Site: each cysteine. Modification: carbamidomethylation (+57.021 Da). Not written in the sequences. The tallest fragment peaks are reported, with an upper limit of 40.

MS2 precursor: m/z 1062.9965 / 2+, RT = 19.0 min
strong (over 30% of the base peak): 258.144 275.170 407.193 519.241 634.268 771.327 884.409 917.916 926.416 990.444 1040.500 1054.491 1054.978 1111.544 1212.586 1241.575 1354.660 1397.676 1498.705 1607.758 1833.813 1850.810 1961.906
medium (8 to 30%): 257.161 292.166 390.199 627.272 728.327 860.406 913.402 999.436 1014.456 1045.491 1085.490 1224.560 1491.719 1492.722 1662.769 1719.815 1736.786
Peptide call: YKDGYTGQTAGVLHDEDQK, 0.99
PTMs: none
Chemical formula: C91H137N25O34
Theoretical neutral mass: 2123.9760 Da
Matched intensity: 81%
Cleavages seen: 14 of 18
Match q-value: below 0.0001
Neutral mass: 2123.978 Da
Order taken from the database: G4-Y5, G7-Q8, G11-V12, Q18-K19
Assignments: 257.161 -> y2-H2O, 258.144 -> y2-NH3, 275.170 -> y2, 292.166 -> b2, 390.199 -> y3, 407.193 -> b3, 519.241 -> y4, 627.272 -> b5, 634.268 -> y5, 728.327 -> b6, 771.327 -> y6, 884.409 -> y7, 913.402 -> b8, 1014.456 -> b9, 1040.500 -> y9, 1054.491 -> precursor-NH3++, 1085.490 -> b10, 1111.544 -> y10, 1212.586 -> y11, 1224.560 -> b12-NH3, 1241.575 -> b12, 1354.660 -> b13, 1397.676 -> y13, 1491.719 -> b14, 1492.722 -> b14 13C, 1498.705 -> y14, 1833.813 -> y17, 1850.810 -> b17, 1961.906 -> y18

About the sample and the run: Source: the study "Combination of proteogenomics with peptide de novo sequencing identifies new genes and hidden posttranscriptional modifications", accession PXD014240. The sample analysed here came from Sordaria macrospora. The digestion used trypsin.